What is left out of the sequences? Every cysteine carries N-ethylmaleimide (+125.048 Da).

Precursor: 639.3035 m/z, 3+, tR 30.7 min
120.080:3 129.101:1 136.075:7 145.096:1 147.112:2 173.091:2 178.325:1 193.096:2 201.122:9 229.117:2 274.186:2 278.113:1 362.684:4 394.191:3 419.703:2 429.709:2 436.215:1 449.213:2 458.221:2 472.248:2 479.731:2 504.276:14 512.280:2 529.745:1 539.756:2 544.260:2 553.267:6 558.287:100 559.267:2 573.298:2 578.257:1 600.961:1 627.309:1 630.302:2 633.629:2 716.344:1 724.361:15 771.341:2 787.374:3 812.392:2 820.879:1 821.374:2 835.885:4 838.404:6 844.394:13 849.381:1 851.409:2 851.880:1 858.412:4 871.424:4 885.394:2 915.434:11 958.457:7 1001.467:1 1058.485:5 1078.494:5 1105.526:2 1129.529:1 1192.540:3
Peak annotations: 147.11 -> y1 +K; 512.28 -> y4 +HVE; 627.31 -> y5 +D; 724.36 -> y6 +P; 362.68 -> y6²⁺; 838.40 -> y7 +N; 419.70 -> y7²⁺; 1001.47 -> y8 +Y; 1058.49 -> y9 +G; 529.75 -> y9²⁺; 1129.53 -> y10 +A; 844.39 -> y15²⁺; 600.96 -> y16³⁺ +L; 229.12 -> b2 +DL; 472.25 -> b4 +SR; 716.34 -> b6 +PM[+15.9949]; 787.37 -> b7 +A; 394.19 -> b7²⁺; 858.41 -> b8 +A; 429.71 -> b8²⁺; 915.43 -> b9 +G; 458.22 -> b9²⁺; 1078.49 -> b10 +Y; 539.76 -> b10²⁺; 1192.54 -> b11 +N; 771.34 -> b14²⁺ +PDH; 820.88 -> b15²⁺ +V; 885.39 -> b16²⁺ +E; 129.10 -> y1-H2O; 821.37 -> y7-NH3; 812.39 -> y15-CH4SO²⁺; 835.89 -> y15-NH3²⁺; 449.21 -> b9-H2O²⁺; 201.12 -> a2; 633.63 -> prec-NH3³⁺; 278.11 -> int(YN); 578.26 -> int(PDHVE); 136.08 -> immonium Y
Top hit: DLSRPM[+15.9949]AAGYNPDHVEK
Certainty: 99%
Modified residues: oxidation on M6 | Formula: C81H126N24O28S | Cleavages seen: 14 of 16 | Observed mass: 1914.889 Da

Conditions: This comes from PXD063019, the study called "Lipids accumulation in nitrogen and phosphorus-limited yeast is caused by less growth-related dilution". Species in the dataset: Yarrowia lipolytica and Rhodotorula toruloides. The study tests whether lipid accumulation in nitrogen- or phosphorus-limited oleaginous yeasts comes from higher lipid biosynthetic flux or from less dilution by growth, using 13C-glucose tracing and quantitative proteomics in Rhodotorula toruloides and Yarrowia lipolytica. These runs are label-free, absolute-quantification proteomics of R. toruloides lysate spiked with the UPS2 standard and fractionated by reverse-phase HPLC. Sample details: strain: IFO0880; material: cells; method: label-free data-dependent acquisition, Orbitrap Fusion Lumos. The peptides result from digestion with trypsin. Fragmentation by HCD.